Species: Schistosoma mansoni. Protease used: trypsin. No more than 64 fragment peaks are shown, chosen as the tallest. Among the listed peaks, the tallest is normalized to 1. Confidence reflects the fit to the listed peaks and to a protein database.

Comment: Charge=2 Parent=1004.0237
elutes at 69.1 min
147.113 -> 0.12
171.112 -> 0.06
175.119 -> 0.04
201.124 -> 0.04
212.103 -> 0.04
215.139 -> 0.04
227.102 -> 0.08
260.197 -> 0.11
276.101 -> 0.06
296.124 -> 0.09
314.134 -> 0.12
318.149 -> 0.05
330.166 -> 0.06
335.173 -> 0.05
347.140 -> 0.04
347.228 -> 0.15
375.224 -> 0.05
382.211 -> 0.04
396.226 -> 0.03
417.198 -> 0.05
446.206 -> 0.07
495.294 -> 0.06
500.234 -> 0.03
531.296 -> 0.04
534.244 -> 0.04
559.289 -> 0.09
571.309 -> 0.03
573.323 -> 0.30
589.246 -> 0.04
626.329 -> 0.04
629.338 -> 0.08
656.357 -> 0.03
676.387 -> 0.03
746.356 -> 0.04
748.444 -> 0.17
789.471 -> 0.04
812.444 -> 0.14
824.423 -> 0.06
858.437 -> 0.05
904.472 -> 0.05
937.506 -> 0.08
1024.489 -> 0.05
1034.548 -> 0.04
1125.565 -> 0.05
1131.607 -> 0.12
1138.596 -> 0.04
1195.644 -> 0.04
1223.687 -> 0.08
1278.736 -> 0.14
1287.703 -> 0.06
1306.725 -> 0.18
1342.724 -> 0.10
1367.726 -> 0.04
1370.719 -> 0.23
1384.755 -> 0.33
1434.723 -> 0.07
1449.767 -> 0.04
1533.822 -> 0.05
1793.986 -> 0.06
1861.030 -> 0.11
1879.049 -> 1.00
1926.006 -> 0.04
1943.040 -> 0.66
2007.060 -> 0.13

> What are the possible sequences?
VAM[+15.9949]QLPRPPPPSM[+15.9949]PESLK
Match confidence: 0.99
Competing matches: none

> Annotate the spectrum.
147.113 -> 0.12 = y1
171.112 -> 0.06 = b2
175.119 -> 0.04 = ?
201.124 -> 0.04 = ?
212.103 -> 0.04 = ?
215.139 -> 0.04 = ?
227.102 -> 0.08 = ?
260.197 -> 0.11 = y2
276.101 -> 0.06 = ?
296.124 -> 0.09 = ?
314.134 -> 0.12 = ?
318.149 -> 0.05 = b3
330.166 -> 0.06 = ?
335.173 -> 0.05 = ?
347.140 -> 0.04 = ?
347.228 -> 0.15 = y3
375.224 -> 0.05 = ?
382.211 -> 0.04 = b4-CH4SO
396.226 -> 0.03 = ?
417.198 -> 0.05 = ?
446.206 -> 0.07 = b4
495.294 -> 0.06 = b5-CH4SO
500.234 -> 0.03 = ?
531.296 -> 0.04 = a5
534.244 -> 0.04 = ?
559.289 -> 0.09 = b5
571.309 -> 0.03 = ?
573.323 -> 0.30 = y5
589.246 -> 0.04 = ?
626.329 -> 0.04 = ?
629.338 -> 0.08 = ?
656.357 -> 0.03 = y6-CH4SO
676.387 -> 0.03 = ?
746.356 -> 0.04 = ?
748.444 -> 0.17 = b7-CH4SO
789.471 -> 0.04 = ?
812.444 -> 0.14 = b7
824.423 -> 0.06 = ?
858.437 -> 0.05 = ?
904.472 -> 0.05 = ?
937.506 -> 0.08 = ?
1024.489 -> 0.05 = ?
1034.548 -> 0.04 = y10-CH4SO
1125.565 -> 0.05 = ?
1131.607 -> 0.12 = y11-CH4SO
1138.596 -> 0.04 = ?
1195.644 -> 0.04 = ?
1223.687 -> 0.08 = b12-CH4SO
1278.736 -> 0.14 = ?
1287.703 -> 0.06 = y12-CH4SO
1306.725 -> 0.18 = ?
1342.724 -> 0.10 = ?
1367.726 -> 0.04 = ?
1370.719 -> 0.23 = b13-CH4SO
1384.755 -> 0.33 = y13-CH4SO
1434.723 -> 0.07 = b13
1449.767 -> 0.04 = ?
1533.822 -> 0.05 = ?
1793.986 -> 0.06 = ?
1861.030 -> 0.11 = ?
1879.049 -> 1.00 = ?
1926.006 -> 0.04 = ?
1943.040 -> 0.66 = ?
2007.060 -> 0.13 = ?

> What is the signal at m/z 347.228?
The peak at m/z 347.228 is the ion y3, which here means the last 3 residues (SLK), charge 1+.

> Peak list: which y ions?
y1, y2, y3 and y5.